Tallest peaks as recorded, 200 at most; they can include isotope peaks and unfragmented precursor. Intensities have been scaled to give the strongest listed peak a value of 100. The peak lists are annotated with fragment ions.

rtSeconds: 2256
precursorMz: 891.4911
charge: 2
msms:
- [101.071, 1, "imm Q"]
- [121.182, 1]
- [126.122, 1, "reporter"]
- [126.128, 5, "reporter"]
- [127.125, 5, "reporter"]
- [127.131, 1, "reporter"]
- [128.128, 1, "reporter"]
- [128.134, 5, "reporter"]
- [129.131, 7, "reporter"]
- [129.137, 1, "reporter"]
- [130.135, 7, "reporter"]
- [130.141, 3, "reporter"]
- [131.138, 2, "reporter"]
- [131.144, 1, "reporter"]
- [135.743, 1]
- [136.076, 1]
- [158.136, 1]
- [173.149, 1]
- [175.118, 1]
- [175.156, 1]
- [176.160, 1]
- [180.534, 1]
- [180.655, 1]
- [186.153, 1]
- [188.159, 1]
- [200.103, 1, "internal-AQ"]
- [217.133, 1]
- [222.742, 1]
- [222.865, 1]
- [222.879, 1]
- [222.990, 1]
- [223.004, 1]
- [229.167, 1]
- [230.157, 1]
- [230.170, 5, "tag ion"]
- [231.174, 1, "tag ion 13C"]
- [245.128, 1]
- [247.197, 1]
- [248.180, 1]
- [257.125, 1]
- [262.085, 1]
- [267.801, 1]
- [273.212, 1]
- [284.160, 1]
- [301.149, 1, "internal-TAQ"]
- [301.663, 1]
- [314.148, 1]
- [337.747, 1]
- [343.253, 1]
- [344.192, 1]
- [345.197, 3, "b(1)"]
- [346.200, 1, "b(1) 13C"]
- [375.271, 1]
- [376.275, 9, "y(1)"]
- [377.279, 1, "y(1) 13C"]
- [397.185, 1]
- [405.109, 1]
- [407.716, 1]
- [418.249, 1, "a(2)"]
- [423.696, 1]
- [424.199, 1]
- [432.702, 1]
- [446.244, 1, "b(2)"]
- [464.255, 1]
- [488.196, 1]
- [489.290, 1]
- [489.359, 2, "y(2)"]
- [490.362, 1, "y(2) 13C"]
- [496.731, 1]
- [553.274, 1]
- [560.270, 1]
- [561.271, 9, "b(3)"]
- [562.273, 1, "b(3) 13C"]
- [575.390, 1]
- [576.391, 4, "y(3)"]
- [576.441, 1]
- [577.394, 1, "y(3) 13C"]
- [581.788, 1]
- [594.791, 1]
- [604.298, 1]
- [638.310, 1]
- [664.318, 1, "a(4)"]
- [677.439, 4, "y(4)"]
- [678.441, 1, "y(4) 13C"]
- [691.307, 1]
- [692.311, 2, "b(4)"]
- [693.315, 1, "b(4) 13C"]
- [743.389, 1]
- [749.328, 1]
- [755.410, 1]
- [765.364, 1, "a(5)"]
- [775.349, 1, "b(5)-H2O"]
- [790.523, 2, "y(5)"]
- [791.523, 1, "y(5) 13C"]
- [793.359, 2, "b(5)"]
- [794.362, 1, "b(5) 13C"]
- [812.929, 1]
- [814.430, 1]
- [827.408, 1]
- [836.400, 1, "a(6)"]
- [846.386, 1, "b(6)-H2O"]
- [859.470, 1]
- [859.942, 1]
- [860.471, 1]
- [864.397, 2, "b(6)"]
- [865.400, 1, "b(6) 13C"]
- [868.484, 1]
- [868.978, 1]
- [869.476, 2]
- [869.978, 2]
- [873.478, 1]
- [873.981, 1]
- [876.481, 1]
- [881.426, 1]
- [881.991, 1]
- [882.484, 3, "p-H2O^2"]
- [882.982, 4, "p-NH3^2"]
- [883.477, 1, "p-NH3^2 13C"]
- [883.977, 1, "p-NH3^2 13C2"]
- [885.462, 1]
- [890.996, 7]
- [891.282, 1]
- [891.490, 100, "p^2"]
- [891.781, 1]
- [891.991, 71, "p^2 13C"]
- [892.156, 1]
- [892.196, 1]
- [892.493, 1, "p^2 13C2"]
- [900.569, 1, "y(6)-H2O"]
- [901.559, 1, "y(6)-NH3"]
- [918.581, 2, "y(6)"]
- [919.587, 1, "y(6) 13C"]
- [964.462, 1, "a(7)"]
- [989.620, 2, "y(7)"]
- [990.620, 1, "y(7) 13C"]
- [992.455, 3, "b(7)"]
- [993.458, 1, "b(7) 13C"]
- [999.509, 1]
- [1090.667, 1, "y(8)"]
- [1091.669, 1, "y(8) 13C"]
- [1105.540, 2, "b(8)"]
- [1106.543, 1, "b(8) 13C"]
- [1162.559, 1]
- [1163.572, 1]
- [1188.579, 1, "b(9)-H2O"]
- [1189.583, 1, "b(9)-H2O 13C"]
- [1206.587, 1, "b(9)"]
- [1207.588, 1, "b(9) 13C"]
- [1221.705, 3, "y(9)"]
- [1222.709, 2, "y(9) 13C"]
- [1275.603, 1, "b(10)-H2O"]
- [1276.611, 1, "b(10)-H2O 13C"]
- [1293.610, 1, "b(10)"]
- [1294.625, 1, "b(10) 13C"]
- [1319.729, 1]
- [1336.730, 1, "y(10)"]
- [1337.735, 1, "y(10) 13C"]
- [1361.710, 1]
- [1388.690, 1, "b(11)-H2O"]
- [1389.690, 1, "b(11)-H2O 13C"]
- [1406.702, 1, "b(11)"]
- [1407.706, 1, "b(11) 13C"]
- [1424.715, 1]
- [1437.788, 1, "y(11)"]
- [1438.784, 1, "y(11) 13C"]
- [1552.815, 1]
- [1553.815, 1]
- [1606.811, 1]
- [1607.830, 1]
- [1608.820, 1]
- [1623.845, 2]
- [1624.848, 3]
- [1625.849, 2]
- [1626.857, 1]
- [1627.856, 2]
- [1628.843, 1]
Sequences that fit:
1) (tmt)-DTDMTAQLTSIK(tmt): firm
Mods: a TMT 6/10/11-plex tag on the N-terminus and a TMT 6/10/11-plex tag on K12 | Chemical formula: C70[13C]8H134N16[15N]2O26S | Theoretical neutral mass: 1780.9646 Da | Bond coverage: 11 of 11 | Measured neutral mass: 1780.968 Da | Order taken from the database: none

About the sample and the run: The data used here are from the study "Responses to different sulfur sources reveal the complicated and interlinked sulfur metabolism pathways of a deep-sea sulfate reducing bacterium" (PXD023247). Sample origin: Oceanidesulfovibrio marinus. Conditions of this sample: run type: fraction series; strain: CS1; material: cells. Proteolysis: trypsin. Instrument and fragmentation method: Q Exactive Plus, HCD.